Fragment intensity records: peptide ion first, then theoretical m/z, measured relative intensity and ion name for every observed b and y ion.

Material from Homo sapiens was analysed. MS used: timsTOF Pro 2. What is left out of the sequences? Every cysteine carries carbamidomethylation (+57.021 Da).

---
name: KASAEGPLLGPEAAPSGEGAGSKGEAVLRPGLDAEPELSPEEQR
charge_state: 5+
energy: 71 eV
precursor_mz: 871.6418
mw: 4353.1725
mz: [287.171, 358.208, 432.220, 487.251, 511.287, 544.273, 561.263, 658.315, 745.348, 754.409, 858.432, 860.431, 867.493, 924.515, 987.474, 1060.535, 1160.574, 1221.647, 1282.651, 1531.755]
RelativeIntensity: [89, 44, 73, 12, 100, 65, 67, 47, 28, 32, 65, 76, 29, 59, 91, 61, 56, 37, 95, 64]
ion: ["b3", "b4", "y3", "b5", "b11^2", "b6", "y4", "y5", "y6", "b8", "y7", "b19^2", "b9", "b10", "y8", "b24^2", "b26^2", "b13", "y24^2", "y30^2"]

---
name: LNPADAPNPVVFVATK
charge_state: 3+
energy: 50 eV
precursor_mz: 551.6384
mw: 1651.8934
mz: [319.198, 418.266, 565.334, 582.288, 664.403, 763.471, 793.384, 860.524, 974.567, 1071.620]
RelativeIntensity: [59, 88, 74, 36, 56, 92, 33, 100, 30, 86]
ion: ["y3", "y4", "y5", "b6", "y6", "y7", "b8", "y8", "y9", "y10"]

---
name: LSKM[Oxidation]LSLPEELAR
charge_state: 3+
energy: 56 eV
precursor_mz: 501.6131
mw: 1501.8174
mz: [175.119, 201.123, 246.156, 309.166, 359.240, 488.283, 589.338, 714.378, 914.494]
RelativeIntensity: [44, 83, 31, 50, 100, 88, 48, 30, 34]
ion: ["y1", "b2", "y2", "y5^2", "y3", "y4", "b5", "y6", "y8"]

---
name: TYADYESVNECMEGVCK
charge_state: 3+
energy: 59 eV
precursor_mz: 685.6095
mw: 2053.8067
mz: [265.118, 307.143, 336.155, 406.212, 451.182, 463.233, 592.276, 614.246, 723.316, 743.288, 830.320, 883.347, 929.389, 1012.390, 1043.432, 1126.433, 1172.474, 1225.501, 1441.576]
RelativeIntensity: [35, 100, 28, 12, 57, 43, 66, 25, 24, 24, 22, 50, 23, 10, 8, 39, 11, 29, 21]
ion: ["b2", "y2", "b3", "y3", "b4", "y4", "y5", "b5", "y6", "b6", "b7", "y7", "b8", "y8", "b9", "y9", "b10", "y10", "y12"]

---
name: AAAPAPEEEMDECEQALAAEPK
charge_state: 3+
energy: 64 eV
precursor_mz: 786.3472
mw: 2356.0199
mz: [214.119, 244.166, 258.145, 311.171, 373.208, 382.208, 444.245, 479.261, 515.282, 558.771, 608.304, 628.366, 699.404, 737.346, 827.462, 866.389, 875.369, 956.505, 988.417, 997.430, 1023.935, 1072.462, 1112.456, 1116.535, 1241.499, 1245.578, 1360.605, 1401.530, 1491.645, 1530.572, 1620.688, 1749.731, 1878.773]
RelativeIntensity: [13, 100, 4, 37, 7, 27, 19, 13, 60, 13, 11, 53, 34, 20, 20, 7, 13, 10, 9, 13, 15, 10, 12, 22, 7, 12, 11, 3, 4, 2, 6, 8, 4]
ion: ["b3", "y2", "y5^2", "b4", "y3", "b5", "y4", "b6", "y5", "y10^2", "b7", "y6", "y7", "b8", "y8", "b9", "y15^2", "y9", "y17^2", "b10", "y18^2", "y19^2", "b11", "y10", "b12", "y11", "y12", "b13", "y13", "b14", "y14", "y15", "y16"]

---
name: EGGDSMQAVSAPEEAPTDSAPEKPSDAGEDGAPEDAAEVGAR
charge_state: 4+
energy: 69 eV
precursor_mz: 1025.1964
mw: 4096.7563
mz: [244.093, 246.156, 303.178, 337.185, 359.120, 402.246, 446.152, 507.746, 531.289, 543.265, 577.192, 602.326, 673.363, 705.251, 722.321, 776.288, 788.390, 815.353, 875.356, 907.395, 917.432, 962.388, 971.443, 1014.485, 1033.426, 1084.491, 1085.522, 1120.009, 1130.478, 1142.544, 1163.525, 1221.039, 1257.571, 1259.521, 1271.562, 1320.089, 1355.607, 1356.583, 1386.613, 1388.563, 1420.129, 1421.104, 1459.601, 1484.650, 1514.672, 1542.647, 1556.653, 1629.699, 1772.728, 1813.783]
RelativeIntensity: [30, 22, 26, 26, 17, 50, 21, 57, 26, 23, 24, 29, 64, 26, 24, 8, 100, 22, 64, 17, 25, 18, 3, 73, 36, 38, 11, 28, 3, 22, 24, 24, 8, 37, 14, 24, 23, 32, 9, 8, 21, 13, 15, 12, 10, 21, 3, 11, 8, 4]
ion: ["b3", "y2", "y3", "y7^2", "b4", "y4", "b5", "y10^2", "y5", "y11^2", "b6", "y6", "y7", "b7", "y15^2", "b8", "y8", "y17^2", "b9", "y19^2", "y9", "b10", "y20^2", "y10", "b11", "y22^2", "y11", "y23^2", "b12", "y12", "y24^2", "y25^2", "y13", "b13", "y26^2", "y27^2", "y28^2", "b28^2", "y14", "b14", "y29^2", "b29^2", "b15", "y30^2", "y16", "b32^2", "b16", "y17", "b18", "y19"]

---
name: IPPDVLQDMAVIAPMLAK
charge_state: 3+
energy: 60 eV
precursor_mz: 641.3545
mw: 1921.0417
mz: [522.292, 635.376, 743.448, 750.420, 878.462, 1009.502]
RelativeIntensity: [100, 73, 78, 86, 63, 47]
ion: ["b5", "b6", "y7", "y14^2", "b8", "b9"]

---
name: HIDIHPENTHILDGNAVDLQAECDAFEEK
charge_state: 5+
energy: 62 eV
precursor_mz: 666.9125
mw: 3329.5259
mz: [240.134, 251.150, 276.155, 276.637, 308.664, 312.155, 357.190, 366.177, 405.198, 478.733, 479.261, 529.257, 552.266, 597.786, 616.320, 623.304, 654.328, 670.295, 710.870, 738.330, 768.384, 842.416, 853.916, 889.434, 898.361, 956.458, 996.482, 1027.404, 1057.506, 1098.441, 1194.565, 1307.649, 1454.610]
RelativeIntensity: [11, 28, 16, 23, 26, 14, 6, 38, 15, 16, 26, 23, 24, 100, 42, 27, 18, 14, 21, 21, 11, 13, 26, 17, 12, 14, 20, 20, 7, 13, 11, 19, 21]
ion: ["b4^2", "b2", "y2", "y4^2", "b5^2", "y5^2", "b6^2", "b3", "y3", "b8^2", "b4", "b9^2", "y4", "b10^2", "b5", "y5", "b11^2", "y11^2", "b12^2", "y6", "b13^2", "b7", "b15^2", "b16^2", "y7", "b8", "b18^2", "y8", "b9", "y9", "b10", "b11", "y12"]

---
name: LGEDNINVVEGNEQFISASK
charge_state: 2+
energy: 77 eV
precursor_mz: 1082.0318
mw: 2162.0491
mz: [171.113, 234.145, 300.155, 305.182, 392.214, 415.182, 505.298, 529.225, 642.309, 652.366, 756.352, 780.425, 855.421, 909.468, 954.489, 1023.511, 1080.532, 1083.532, 1140.553, 1209.575, 1254.596, 1308.643, 1383.639, 1407.711, 1511.697, 1521.754, 1634.838, 1658.766, 1748.881, 1771.850, 1858.882, 1863.908, 1929.919]
RelativeIntensity: [13, 42, 29, 28, 100, 65, 60, 57, 53, 26, 10, 22, 51, 10, 41, 15, 56, 47, 9, 77, 7, 75, 4, 22, 7, 54, 6, 2, 8, 13, 4, 9, 7]
ion: ["b2", "y2", "b3", "y3", "y4", "b4", "y5", "b5", "b6", "y6", "b7", "y7", "b8", "y8", "b9", "y9", "y10", "b10", "b11", "y11", "b12", "y12", "b13", "y13", "b14", "y14", "y15", "b15", "y16", "b16", "b17", "y17", "b18"]

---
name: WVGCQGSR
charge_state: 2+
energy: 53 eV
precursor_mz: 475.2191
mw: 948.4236
mz: [175.119, 262.151, 286.155, 319.172, 343.176, 447.231, 503.207, 664.283, 763.352]
RelativeIntensity: [58, 72, 68, 88, 55, 27, 32, 100, 40]
ion: ["y1", "y2", "b2", "y3", "b3", "y4", "b4", "y6", "y7"]

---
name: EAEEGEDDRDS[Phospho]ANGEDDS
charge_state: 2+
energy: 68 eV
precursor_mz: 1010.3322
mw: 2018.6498
mz: [201.087, 221.077, 330.130, 336.104, 459.172, 465.146, 516.194, 522.168, 636.211, 645.236, 707.248, 760.263, 874.246, 875.290, 989.273, 1031.391, 1145.374, 1146.418, 1260.401, 1313.417, 1375.428, 1384.454, 1498.497, 1504.471, 1555.518, 1561.492, 1684.561, 1690.535, 1799.588, 1819.577]
RelativeIntensity: [23, 51, 34, 21, 49, 17, 26, 100, 26, 14, 13, 26, 27, 11, 14, 14, 31, 18, 15, 2, 14, 5, 11, 5, 3, 16, 11, 21, 7, 12]
ion: ["b2", "y2", "b3", "y3", "b4", "y4", "b5", "y5", "y6", "b6", "y7", "b7", "y8", "b8", "y9", "b9", "y10", "b10", "y11", "b11", "y12", "b12", "b13", "y13", "b14", "y14", "b15", "y15", "b16", "y16"]